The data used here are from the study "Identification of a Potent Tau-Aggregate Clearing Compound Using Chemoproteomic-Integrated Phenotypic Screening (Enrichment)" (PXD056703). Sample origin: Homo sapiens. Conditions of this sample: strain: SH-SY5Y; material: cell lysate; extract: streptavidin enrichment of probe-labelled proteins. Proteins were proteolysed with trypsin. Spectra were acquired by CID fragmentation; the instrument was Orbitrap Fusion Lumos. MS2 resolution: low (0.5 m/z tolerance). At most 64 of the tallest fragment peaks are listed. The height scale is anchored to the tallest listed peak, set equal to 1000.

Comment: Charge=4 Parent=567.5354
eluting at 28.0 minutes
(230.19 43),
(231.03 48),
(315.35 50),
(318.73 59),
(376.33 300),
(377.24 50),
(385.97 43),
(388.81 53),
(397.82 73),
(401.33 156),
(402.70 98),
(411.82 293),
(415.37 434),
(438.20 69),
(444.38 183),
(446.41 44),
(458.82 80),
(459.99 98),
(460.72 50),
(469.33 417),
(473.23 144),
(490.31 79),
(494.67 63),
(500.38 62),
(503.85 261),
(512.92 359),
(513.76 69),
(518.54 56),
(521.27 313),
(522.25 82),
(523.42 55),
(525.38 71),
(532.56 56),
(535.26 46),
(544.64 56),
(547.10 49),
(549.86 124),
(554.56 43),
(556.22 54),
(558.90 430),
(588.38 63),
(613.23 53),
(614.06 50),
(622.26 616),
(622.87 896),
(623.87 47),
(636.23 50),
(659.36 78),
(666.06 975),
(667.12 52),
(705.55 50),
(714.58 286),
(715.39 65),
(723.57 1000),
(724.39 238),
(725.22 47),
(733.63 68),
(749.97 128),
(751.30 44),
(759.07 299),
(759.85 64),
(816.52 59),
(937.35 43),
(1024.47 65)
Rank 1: YK[+229.1629]DDADSPTEDGDK[+229.1629]PR
How sure: 99%
Mods: a TMT 6/10/11-plex tag on K2 and a TMT 6/10/11-plex tag on K14 | Elemental formula: C90[13C]8H153N23[15N]2O36 | Calculated mass: 2266.1119 Da | Cleavages seen: 7 of 15 | Organism: Homo sapiens | Residues the ladder does not order: Y1-K2, P8-D11, G12-R16
Assignments:
  376.33 b4(2+)
  401.33 y5(2+)
  411.82 b5(2+)
  415.37 y9(3+)
  444.38 y10(3+)
  469.33 b6(2+)
  503.85 b7-H2O(2+)
  512.92 b7(2+)
  521.27 b2
  522.25 b2+i
  622.26 y9(2+)
  636.23 b3
  666.06 y10(2+)
  714.58 y11-H2O(2+)
  723.57 y11(2+)
  749.97 y12-H2O(2+)
  751.30 b4
  759.07 y12(2+)
  816.52 y13(2+)
  937.35 b6
  1024.47 b7